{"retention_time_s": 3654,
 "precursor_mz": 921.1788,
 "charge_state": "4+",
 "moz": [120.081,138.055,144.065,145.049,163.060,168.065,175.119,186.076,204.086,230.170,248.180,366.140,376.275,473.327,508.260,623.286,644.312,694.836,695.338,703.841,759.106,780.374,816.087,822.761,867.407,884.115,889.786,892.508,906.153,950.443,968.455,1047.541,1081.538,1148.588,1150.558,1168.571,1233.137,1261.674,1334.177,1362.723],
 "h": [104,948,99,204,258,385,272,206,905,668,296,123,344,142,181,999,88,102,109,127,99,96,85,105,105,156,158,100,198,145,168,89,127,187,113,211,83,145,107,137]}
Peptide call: not identified
Precursor neutral mass: 3680.686 Da

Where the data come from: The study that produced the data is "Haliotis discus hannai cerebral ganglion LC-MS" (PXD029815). Source organism: Haliotis discus hannai. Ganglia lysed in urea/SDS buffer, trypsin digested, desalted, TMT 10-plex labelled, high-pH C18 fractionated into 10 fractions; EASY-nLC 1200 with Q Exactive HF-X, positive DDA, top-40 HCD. enzyme=trypsin. Tandem mass spectra were obtained by HCD.